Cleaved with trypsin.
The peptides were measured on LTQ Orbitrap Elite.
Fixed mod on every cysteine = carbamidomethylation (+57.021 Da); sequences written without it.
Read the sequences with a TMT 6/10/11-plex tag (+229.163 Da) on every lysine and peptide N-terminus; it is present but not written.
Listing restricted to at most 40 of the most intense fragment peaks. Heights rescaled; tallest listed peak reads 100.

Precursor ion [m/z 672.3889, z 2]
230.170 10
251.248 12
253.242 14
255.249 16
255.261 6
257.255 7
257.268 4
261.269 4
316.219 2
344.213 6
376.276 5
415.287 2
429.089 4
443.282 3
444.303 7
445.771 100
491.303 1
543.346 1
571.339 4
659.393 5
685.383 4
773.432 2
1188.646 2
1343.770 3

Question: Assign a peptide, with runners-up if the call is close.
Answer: NVQNPADK
Conf.: firm, 99%

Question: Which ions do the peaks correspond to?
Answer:
230.170: tag ion
344.213: b1
376.276: y1
659.393: y4
571.339: b3
685.383: b4
1343.770: p
443.282: b2
773.432: y5
415.287: a2
316.219: a1
543.346: a3
491.303: y2

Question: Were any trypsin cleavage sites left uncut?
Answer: None were missed.

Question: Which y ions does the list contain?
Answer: y1, y2, y4 and y5.

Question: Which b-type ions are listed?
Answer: b1, b2, b3 and b4.

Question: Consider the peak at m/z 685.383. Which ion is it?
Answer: At m/z 685.383: b4, corresponding to the first 4 residues (NVQN), charge 1+.